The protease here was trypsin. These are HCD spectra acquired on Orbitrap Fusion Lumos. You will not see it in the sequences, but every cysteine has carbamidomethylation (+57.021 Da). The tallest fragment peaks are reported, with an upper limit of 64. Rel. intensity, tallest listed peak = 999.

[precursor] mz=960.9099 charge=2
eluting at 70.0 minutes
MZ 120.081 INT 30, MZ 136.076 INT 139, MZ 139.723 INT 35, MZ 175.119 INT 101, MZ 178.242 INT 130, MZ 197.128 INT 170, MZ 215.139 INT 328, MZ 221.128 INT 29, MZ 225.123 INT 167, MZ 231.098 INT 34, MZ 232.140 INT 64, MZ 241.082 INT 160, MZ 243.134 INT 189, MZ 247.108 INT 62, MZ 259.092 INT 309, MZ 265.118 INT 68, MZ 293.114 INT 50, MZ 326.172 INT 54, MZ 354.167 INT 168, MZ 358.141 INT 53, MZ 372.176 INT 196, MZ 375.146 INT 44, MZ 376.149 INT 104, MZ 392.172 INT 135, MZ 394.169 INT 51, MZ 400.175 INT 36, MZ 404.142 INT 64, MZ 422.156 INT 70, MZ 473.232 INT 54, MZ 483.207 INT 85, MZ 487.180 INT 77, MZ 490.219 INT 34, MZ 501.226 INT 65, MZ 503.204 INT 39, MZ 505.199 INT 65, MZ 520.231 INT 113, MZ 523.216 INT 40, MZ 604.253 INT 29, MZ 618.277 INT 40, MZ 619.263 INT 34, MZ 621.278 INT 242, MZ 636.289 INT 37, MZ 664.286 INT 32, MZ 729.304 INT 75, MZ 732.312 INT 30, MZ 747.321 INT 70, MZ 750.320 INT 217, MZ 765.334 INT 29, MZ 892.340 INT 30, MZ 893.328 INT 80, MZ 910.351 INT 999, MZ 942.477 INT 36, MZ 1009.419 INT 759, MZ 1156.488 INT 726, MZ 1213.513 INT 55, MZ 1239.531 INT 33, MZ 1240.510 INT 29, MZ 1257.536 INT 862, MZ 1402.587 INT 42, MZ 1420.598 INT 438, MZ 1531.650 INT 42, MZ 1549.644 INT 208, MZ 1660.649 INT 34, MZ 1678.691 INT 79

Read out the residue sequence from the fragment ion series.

A neutral mass of 1919.805 Da follows from the precursor at m/z 960.9099 with charge 2+.

y series (read from the C-terminus; start 19.018, water plus a proton):
y1 175.119: +156.101 = R
y2 232.140: +57.021 = G
y3 392.172: +160.032 = C(+57.02)
y4 520.231: +128.059 = Q
y5 621.278: +101.047 = T
y6 750.320: +129.042 = E
y7 910.351: +160.031 = C(+57.02)
y8 1009.419: +99.068 = V
y9 1156.488: +147.069 = F
y10 1257.536: +101.048 = T
y11 1420.598: +163.062 = Y
y12 1549.644: +129.046 = E
y13 1678.691: +129.047 = E
Remaining mass between the last y ion and MH+: 242.12 = a gap that could be E + L/I, or K + N

We read the b series from the N-terminus, starting from a proton (1.007):
b2 243.134: +242.127 = a gap that could be E + L/I, or K + N
b3 372.176: +129.042 = E
b5 664.286: +292.110 = a gap that could be E + Y
b6 765.334: +101.048 = T

These singly charged ions give only part of the sequence: <242.127>EEYTFVCETQCGR.

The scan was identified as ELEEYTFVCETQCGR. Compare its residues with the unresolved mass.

The gap of 242.127 is EL, calculated 242.127.
Whole peptide: calculated 1919.803 Da, measured 1919.805.

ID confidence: 99%
Peak labels:
Imm-F 120.081
Imm-Y 136.076
y1 175.119
a2 215.139
b2-H2O 225.123
internal-ET 231.098
y2 232.140
internal-EE-H2O 241.082
b2 243.134
internal-YT-H2O 247.108
internal-EE 259.092
internal-YT 265.118
internal-EY 293.114
b3-H2O 354.167
b3 372.176
y3-NH3 375.146
y3 392.172
internal-EEY-H2O 404.142
internal-EEY 422.156
b4-H2O 483.207
y4-NH3 503.204
y4 520.231
y5-NH3 604.253
y5 621.278
a5 636.289
b5 664.286
y6-H2O 732.312
b6-H2O 747.321
y6 750.320
b6 765.334
y7-H2O 892.340
y7-NH3 893.328
y7 910.351
y8 1009.419
y9 1156.488
y10-H2O 1239.531
y10-NH3 1240.510
y10 1257.536
y11-H2O 1402.587
y11 1420.598
y12 1549.644
y13 1678.691